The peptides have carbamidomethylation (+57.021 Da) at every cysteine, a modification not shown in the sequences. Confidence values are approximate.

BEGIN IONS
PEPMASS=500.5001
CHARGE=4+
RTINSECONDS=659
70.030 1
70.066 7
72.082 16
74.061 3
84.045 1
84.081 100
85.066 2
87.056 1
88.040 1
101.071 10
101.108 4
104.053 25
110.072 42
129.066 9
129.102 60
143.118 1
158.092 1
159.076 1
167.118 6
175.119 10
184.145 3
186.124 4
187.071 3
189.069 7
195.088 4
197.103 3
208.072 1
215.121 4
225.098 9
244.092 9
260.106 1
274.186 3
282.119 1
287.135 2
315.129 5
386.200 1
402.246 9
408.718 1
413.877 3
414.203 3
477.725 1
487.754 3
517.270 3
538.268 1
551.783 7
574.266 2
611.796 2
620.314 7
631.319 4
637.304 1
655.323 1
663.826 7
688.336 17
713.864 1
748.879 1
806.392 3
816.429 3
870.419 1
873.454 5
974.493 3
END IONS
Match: KMGADAVSHGATGKGNDQVR, 99%
Mods: none
Elemental formula: C80H135N29O29S
Precursor error: +0.6 ppm
Intensity explained: 79%
Bonds covered: 17 of 19
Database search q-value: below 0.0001
Measured neutral mass: 1997.971 Da
Peak identities: 72.082 immonium V; 74.061 immonium T; 84.045 immonium Q-17; 84.081 immonium K-17; 87.056 immonium N; 88.040 immonium D; 101.071 immonium Q; 101.108 a1; 104.053 immonium M; 110.072 immonium H; 129.066 GA internal; 158.092 y1-17; 159.076 TG internal; 175.119 y1; 186.124 GK internal; 187.071 AD internal; 189.069 MG internal; 195.088 HG internal; 197.103 SH-28 internal; 225.098 SH internal; 244.092 DQ internal; 260.106 MGA internal; 274.186 y2; 282.119 SHG internal; 287.135 GATG internal; 315.129 GADA internal; 402.246 y3; 408.718 y7^2+; 413.877 y12^3+; 477.725 b10^2+; 487.754 y9^2+; 517.270 y4; 551.783 y11^2+; 574.266 b6; 611.796 y12-17^2+; 620.314 y12^2+; 631.319 y5; 655.323 b7-18; 663.826 y13^2+; 688.336 y6; 748.879 y15^2+; 806.392 y16^2+; 816.429 y7; 870.419 y18^2+; 873.454 y8; 974.493 y9

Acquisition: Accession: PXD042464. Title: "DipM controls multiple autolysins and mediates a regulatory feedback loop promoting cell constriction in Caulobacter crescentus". The sample material stems from Caulobacter vibrioides. Recorded for this sample: strain: NA1000 derivative; material: cells; extract: anti-FLAG co-immunoprecipitation after formaldehyde crosslinking. Digestion protease: trypsin. The fragmentation method was HCD, and the measurements were made on Q Exactive Plus.